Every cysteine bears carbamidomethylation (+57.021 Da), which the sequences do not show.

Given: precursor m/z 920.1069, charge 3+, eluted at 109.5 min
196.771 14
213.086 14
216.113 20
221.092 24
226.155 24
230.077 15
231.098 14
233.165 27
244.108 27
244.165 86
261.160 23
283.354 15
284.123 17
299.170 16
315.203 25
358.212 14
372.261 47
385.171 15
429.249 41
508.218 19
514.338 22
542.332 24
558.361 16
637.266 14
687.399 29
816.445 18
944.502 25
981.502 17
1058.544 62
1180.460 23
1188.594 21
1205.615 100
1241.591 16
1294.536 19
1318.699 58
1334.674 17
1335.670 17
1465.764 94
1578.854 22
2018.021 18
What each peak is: 244.165: y2+; 372.261: y3+; 558.361: y5+; 687.399: y6+; 816.445: y7+; 944.502: y8+; 1058.544: y9+; 1205.615: y10+; 1318.699: y11+; 1465.764: y12+; 1578.854: y13+; 221.092: b2+; 508.218: b4+; 637.266: b5+; 1180.460: b10+; 226.155: y2-H2O+; 1188.594: y10-NH3+; 213.086: internal TE-H2O; 216.113: internal GW-CO; 230.077: internal ND; 231.098: internal TE; 233.165: internal IF-CO; 244.108: internal GW; 261.160: internal IF; 299.170: internal GQI; 315.203: internal SVK
Rank 1: YGWTENDEGQIFIFNQEESVKPK
Chance of being right: 99%
Modifications: none
Calculated mass: 2757.2922 Da
Share of listed intensity explained: 76%
Cleavages seen: 14 of 22
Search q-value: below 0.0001
From protein: Eukaryotic translation initiation factor 3 subunit K (EIF3K, A0A8P4KMQ6)
Protein's organism: Dicentrarchus labrax
Residues the ladder does not order: Y1-G2, W3-T4, N6-Q10, S19-V20, P22-K23

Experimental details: The sample under study is from Dicentrarchus labrax. Sample details: material: liver; time: 85 days of feeding. Cleaved with trypsin. The instrument was Q Exactive.